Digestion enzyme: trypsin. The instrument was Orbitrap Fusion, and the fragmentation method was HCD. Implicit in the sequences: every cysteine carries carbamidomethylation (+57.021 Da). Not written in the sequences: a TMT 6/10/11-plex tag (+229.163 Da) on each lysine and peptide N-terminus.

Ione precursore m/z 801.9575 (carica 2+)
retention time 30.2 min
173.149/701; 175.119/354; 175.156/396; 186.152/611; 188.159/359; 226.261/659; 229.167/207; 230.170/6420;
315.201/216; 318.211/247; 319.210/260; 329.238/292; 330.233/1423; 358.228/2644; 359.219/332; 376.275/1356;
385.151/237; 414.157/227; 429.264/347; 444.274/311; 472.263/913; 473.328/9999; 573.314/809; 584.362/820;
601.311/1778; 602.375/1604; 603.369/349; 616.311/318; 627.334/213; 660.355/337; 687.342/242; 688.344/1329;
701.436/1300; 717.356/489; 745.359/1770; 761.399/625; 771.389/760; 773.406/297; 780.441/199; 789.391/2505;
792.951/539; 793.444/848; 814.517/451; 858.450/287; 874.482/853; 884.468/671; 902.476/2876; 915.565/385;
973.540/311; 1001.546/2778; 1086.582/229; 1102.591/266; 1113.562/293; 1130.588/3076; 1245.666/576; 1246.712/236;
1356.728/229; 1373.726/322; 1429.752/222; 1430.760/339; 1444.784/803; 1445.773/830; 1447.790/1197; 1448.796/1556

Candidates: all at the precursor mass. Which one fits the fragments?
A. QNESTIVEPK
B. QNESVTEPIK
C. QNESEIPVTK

The answer is A, QNESTIVEPK.

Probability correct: 99%
Annotation:
y1: 376.28
y2: 473.33
y3: 602.38
y4: 701.44
y5: 814.52
y6: 915.57
y9: 1245.67
b1: 358.23
b2: 472.26
b3: 601.31
b4: 688.34
b5: 789.39
b6: 902.48
b7: 1001.55
b8: 1130.59
y3-H2O: 584.36
b5-H2O: 771.39
b6-H2O: 884.47
b8-NH3: 1113.56
a1: 330.23
a2: 444.27
a3: 573.31
a5: 761.40
a6: 874.48
a8: 1102.59
precursor-H2O++: 792.95
precursor-NH3++: 793.44
whole tag: 230.17